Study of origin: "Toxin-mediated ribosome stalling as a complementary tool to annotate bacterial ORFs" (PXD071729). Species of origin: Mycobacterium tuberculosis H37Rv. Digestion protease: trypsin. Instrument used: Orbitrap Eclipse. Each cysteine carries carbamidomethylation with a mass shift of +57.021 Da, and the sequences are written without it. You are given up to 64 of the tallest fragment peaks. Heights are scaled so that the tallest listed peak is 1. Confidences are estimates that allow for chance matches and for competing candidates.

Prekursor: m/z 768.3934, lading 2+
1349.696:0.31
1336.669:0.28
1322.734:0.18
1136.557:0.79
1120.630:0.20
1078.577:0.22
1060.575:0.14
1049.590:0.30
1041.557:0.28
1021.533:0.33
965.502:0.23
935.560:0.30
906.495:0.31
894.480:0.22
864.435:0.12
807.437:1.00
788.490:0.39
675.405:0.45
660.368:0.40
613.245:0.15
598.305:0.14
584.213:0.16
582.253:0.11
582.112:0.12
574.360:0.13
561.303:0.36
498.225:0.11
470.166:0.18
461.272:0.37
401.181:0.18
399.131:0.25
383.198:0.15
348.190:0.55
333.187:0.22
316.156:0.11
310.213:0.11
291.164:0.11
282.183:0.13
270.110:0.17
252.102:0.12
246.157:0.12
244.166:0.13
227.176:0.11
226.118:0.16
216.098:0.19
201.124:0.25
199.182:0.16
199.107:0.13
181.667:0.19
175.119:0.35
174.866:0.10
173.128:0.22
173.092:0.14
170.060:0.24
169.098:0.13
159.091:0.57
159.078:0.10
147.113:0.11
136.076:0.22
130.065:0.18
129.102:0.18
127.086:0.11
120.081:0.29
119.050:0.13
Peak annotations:
immonium W 159.091
y4 348.190
y7 675.405
y8 788.490
y5 461.272
y14 1349.696
y10 1049.590
y9 935.560
immonium F 120.081
y11 1120.630
y1-H2O 129.102
b6-NH3 584.213
y6 574.360
y3 291.164
y1 147.113
Top hit: WGGDANFITIIGGSK
Confidence: very strong
Modifications: none
Formula: C70H106N18O21
Calculated monoisotopic mass: 1534.7780 Da
Intensity explained: 30%
Backbone bonds with an ion: 11 of 14
Protein: AP-4-A phosphorylase (Rv2613c, P9WMK9)
Position in protein: 160-174
Neutral mass: 1534.772 Da
Looks chimeric with: EASLDDVFVEVTGR, charge 2, m/z 768.88; its peaks: y1 175.119, y3 333.187, y5 561.303, y6 660.368, y7 807.437, y9 1021.533, y10 1136.557, y12 1336.669